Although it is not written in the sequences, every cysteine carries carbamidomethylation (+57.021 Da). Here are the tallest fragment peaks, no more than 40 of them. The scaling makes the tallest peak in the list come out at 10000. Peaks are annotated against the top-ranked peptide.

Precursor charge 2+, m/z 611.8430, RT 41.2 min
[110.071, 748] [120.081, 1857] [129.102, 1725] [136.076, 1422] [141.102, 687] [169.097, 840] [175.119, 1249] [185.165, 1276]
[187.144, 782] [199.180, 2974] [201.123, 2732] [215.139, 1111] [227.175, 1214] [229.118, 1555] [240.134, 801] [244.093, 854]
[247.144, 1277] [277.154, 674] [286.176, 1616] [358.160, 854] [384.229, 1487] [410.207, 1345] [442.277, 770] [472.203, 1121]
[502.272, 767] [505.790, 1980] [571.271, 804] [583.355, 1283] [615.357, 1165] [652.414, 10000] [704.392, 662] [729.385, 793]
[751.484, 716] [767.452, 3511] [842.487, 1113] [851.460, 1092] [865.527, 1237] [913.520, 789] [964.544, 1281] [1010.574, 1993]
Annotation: 175.119 y1 | 442.277 y4 | 652.414 y6 | 751.484 y7 | 865.527 y8 | 229.118 b2 | 358.160 b3 | 472.203 b4 | 571.271 b5 | 201.123 a2
Top candidate: DLENVPLPVAR - 0.99
Modified residues: none
Share of listed intensity explained: 35%
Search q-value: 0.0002

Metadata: Cleaved with trypsin. The spectra come from Orbitrap Exploris 480, and fragmentation was by HCD.